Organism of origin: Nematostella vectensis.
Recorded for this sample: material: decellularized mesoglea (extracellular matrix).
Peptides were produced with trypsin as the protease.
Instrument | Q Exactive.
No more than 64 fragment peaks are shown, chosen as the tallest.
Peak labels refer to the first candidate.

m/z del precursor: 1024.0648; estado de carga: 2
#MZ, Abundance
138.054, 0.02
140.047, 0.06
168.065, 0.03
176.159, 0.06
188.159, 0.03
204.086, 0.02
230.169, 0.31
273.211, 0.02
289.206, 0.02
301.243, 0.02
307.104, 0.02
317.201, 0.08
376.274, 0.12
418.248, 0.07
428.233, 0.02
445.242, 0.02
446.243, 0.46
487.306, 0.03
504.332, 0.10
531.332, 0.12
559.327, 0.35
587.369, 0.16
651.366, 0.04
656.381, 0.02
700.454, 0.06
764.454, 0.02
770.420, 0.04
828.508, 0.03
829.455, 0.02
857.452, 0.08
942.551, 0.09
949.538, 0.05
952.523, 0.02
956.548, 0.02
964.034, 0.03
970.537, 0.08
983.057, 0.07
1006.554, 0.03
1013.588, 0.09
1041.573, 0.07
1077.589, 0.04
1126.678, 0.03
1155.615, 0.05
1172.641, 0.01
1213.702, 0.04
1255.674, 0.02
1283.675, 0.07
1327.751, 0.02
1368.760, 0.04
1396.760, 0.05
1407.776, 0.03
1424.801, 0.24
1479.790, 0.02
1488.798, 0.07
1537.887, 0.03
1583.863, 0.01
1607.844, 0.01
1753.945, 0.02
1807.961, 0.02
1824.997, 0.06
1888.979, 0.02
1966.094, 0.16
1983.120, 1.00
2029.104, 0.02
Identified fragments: 376.274 = y1+ +K(+229.16); 504.332 = y2+ +Q; 651.366 = y3+ +M(+15.99); 764.454 = y4+ +I; 1006.554 = y6+ +NQ; 1077.589 = y7+ +A; 1488.798 = y11+; 317.201 = b1+ +(+229.16)-S; 446.243 = b2+ +E; 559.327 = b3+ +L; 656.381 = b4+ +P; 770.420 = b5+ +N; 857.452 = b6+ +S; 970.537 = b7+ +L; 1041.573 = b8+ +A; 1155.615 = b9+ +N; 1283.675 = b10+ +Q; 1396.760 = b11+ +I; 487.306 = y2-NH3+; 587.369 = y3-CH4SO+; 700.454 = y4-CH4SO+; 828.508 = y5-CH4SO+; 942.551 = y6-CH4SO+; 1013.588 = y7-CH4SO+; 1126.678 = y8-CH4SO+; 1213.702 = y9-CH4SO+; 1327.751 = y10-CH4SO+; 1424.801 = y11-CH4SO+; 1537.887 = y12-CH4SO+; 1583.863 = y12-H2O+; 428.233 = b2-H2O+; 952.523 = b7-H2O+; 1479.790 = b12-CH4SO+; 1607.844 = b13-CH4SO+; 289.206 = a1+; 418.248 = a2+; 531.332 = a3+; 829.455 = a6+; 1255.674 = a10+; 1368.760 = a11+; 230.169 = intact tag
Sequence: (+229.16)-SELPNSLANQIM(+15.99)QK(+229.16) - 99%
Elemental formula: C82[13C]8H153N21[15N]2O28S; Error: -1.7 ppm; Explained intensity: 65%; Bond coverage: 13 of 13; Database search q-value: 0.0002; Protein's organism: Nematostella vectensis; Precursor neutral mass: 2046.115 Da